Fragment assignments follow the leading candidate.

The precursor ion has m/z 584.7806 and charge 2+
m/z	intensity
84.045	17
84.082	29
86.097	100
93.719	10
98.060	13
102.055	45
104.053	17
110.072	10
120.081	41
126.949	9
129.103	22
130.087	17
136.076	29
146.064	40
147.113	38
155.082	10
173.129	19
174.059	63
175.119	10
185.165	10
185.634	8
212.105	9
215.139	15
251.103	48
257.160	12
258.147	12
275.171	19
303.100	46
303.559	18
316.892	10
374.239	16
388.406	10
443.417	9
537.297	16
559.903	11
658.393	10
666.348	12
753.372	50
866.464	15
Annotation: 84.045 [E-H2O immonium], 84.082 [K-NH3 immonium], 86.097 [L/I immonium], 102.055 [E immonium], 104.053 [M immonium], 129.103 [y1-H2O], 130.087 [y1-NH3], 136.076 [Y immonium], 146.064 [a1], 147.113 [y1], 174.059 [b1], 257.160 [y2-H2O], 258.147 [y2-NH3], 275.171 [y2], 303.100 [b2], 374.239 [y3], 537.297 [y4], 666.348 [y5], 753.372 [y6], 866.464 [y7]
Peptide call: (ac)-MELSEYVQK
Reliability: very strong
Competing matches: none
Precursor error: -1.3 ppm
Share of listed intensity explained: 69%
Bonds covered: 8 of 8
From protein: COMM domain-containing protein 3 (COMMD3, Q3SZ76)
Protein positions: 1-9
Species: Bos taurus
Neutral mass: 1167.547 Da

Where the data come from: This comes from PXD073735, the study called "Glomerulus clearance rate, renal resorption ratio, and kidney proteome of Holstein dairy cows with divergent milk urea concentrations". Species of origin: Bos taurus. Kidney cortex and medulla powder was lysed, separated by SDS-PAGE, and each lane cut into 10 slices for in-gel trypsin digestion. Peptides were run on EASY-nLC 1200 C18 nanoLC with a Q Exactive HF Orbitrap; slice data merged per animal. Sample conditions: strain: German Holstein; material: kidney cortex and medulla; medium: total mixed ration, 15% crude protein. Digestion enzyme: trypsin. MS used: Q Exactive HF.